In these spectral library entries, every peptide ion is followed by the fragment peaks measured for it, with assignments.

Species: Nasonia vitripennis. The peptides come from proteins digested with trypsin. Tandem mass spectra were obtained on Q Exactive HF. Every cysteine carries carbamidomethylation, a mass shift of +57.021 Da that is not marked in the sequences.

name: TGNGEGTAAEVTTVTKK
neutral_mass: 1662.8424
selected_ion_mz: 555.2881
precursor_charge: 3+
m/z        Int.       label
--------------------------------
120.081    89
129.102    999        y1-H2O
130.086    128        y1-NH3
131.081    105        a2
136.075    165
143.118    105
147.112    289        y1
159.077    183        b2
175.119    192
197.127    52
228.170    112
230.149    51
239.113    224
244.164    115
294.181    141
302.509    61
345.212    143
376.253    52         y3
390.209    55
466.276    50
505.328    124
515.217    57
524.745    49
533.748    170
576.372    110        y5
603.337    110        y12^2
661.322    55
663.311    48
677.417    277        y6
730.388    48
756.414    49
776.340    124
776.484    161        y7
799.553    90
824.525    51
870.593    207
881.558    449
905.531    149        y8
976.562    138        y9
1047.595   115        y10
Probability correct: 0.99

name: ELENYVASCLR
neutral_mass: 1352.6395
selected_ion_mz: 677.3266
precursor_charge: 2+
m/z        Int.       label
--------------------------------
101.071    113
102.056    184        a1
110.071    318
120.081    617
129.102    999
130.087    169
136.076    659        imm(Y)
147.113    253
175.119    431        y1
186.123    364
197.128    208
201.086    161
214.118    124
215.139    333        a2
217.136    291
225.122    121        b2-H2O
234.124    215
243.134    143        b2
385.257    131
400.217    137
513.315    264
535.264    132        y4
571.317    308
606.303    576        y5
611.425    126
642.354    127
667.429    118
667.923    135
705.371    423        y6
710.491    128
712.365    120
781.541    147
799.430    343
846.444    190
868.431    165        y7
910.576    300
931.580    120
982.478    169        y8
1091.536   115
1111.519   130        y9
Probability correct: 0.99

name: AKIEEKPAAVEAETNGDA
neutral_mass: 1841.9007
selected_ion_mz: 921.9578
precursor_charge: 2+
m/z        Int.       label
--------------------------------
129.102    999
172.071    129        internal-NG
200.139    872        b2
216.098    232        internal-TN
228.133    495
287.098    236        internal-NGD
313.222    384        b3
341.218    226
376.146    261        y4
388.147    251        internal-TNGD
477.195    347        y5
478.279    244
571.306    410        b5
592.320    276
648.338    136
683.865    372        b13^2
693.367    135
699.402    810        b6
725.383    220        b14-H2O^2
750.863    481
751.367    573
791.398    303        b15^2
791.888    224
807.910    321
867.492    242        b8
868.921    242        b17-NH3^2
877.434    347        b17^2
904.438    230
912.470    300
912.956    487        precursor-H2O^2
938.526    350        b9
1037.603   742        b10
1144.516   323        y12
1166.646   502        b11
1167.633   284
1237.683   417        b12
1363.673   405
1364.662   413
1366.714   692        b13
1500.739   300
Probability correct: 0.99

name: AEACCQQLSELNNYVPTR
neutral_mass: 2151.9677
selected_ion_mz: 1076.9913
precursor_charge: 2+
m/z        Int.       label
--------------------------------
175.119    88         y1
201.087    58         b2
204.085    25
272.123    41         b3
289.096    37         internal-CQ
289.150    28
311.180    25
321.067    22         internal-CC
356.194    21         y3-NH3
373.218    999        y3
392.104    22         internal-ACC
417.153    43         internal-CQQ
432.154    43         b4
449.122    31
472.287    172        y4
577.186    30         internal-CCQQ
635.349    65         y5
648.223    38
720.243    45         b6
737.271    23
749.390    75         y6
761.308    21
848.301    60         b7
863.435    167        y7
944.367    25         b8-NH3
960.370    35
961.380    84         b8
976.518    137        y8
1105.562   111        y9
1159.454   26         b10-H2O
1174.569   28
1175.569   28         y10-NH3
1192.593   433        y10
1305.678   224        y11
1416.718   47         y12-NH3
1433.735   159        y12
1544.771   32         y13-NH3
1561.801   95         y13
1681.695   21         b14
1721.830   81         y14
Probability correct: 0.99